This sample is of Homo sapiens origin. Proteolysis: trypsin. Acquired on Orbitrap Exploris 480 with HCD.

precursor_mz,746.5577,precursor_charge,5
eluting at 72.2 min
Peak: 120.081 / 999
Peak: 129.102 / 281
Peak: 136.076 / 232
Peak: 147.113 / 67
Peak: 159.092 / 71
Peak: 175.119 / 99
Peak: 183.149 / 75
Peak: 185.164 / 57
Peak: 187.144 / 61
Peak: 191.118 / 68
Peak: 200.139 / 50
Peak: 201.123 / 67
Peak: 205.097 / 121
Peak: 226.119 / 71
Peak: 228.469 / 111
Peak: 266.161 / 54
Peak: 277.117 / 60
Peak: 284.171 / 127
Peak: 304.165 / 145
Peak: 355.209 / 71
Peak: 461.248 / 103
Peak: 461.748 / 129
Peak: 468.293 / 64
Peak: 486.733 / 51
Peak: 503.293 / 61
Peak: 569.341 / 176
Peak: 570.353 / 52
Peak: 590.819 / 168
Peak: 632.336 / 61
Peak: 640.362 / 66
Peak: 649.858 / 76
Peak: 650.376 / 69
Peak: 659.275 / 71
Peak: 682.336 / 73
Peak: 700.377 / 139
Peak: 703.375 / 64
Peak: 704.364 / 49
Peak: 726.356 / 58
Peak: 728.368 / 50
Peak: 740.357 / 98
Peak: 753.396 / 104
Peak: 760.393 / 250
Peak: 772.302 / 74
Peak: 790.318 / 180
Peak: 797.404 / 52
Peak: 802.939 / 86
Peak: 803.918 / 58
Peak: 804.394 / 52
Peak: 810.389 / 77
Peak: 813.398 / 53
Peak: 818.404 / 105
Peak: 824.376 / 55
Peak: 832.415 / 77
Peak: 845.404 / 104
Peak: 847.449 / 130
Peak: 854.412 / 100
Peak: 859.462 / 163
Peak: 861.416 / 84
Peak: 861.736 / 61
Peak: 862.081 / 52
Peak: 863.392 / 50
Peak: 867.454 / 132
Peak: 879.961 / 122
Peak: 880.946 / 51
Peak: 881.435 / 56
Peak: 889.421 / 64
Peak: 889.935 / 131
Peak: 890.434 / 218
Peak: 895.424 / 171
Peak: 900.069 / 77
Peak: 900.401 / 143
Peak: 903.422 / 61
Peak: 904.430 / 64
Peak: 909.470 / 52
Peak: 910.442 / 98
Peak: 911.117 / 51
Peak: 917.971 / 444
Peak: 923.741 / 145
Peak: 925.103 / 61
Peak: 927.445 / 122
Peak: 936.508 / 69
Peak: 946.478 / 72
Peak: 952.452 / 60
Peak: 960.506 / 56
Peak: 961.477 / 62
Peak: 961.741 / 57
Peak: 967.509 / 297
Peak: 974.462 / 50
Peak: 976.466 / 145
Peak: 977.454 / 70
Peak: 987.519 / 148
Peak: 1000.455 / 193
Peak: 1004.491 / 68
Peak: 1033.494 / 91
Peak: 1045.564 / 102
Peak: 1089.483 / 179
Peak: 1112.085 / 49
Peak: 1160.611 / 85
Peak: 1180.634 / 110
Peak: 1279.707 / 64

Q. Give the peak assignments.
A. 147.113: y1+ +K | 284.171: y2+ +H | 355.209: y3+ +A | 468.293: y4+ +L | 569.341: y5+ +T | 700.377: y6+ +M | 847.449: y7+ +F | 1160.611: y10+ +EAI | 813.398: y14++ | 976.466: y17++ +PND | 1033.494: y18++ +N | 818.404: y22+++ | 861.416: y23+++ +E | 910.442: y24+++ +F | 659.275: b6+ | 790.318: b7+ +M | 1000.455: b9+ +PL | 889.421: b16++ | 900.069: b24+++ | 923.741: b25+++ +A | 129.102: y1-H2O+ | 266.161: y2-H2O+ | 804.394: y14-H2O++ | 772.302: b7-H2O+ | 191.118: a2+ | 120.081: imm(F) | 900.401: b24+++ isotope

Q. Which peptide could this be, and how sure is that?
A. {"FADTHSMPLFETSAKNPNDNDHVEAIFMTLAHK": "99%"}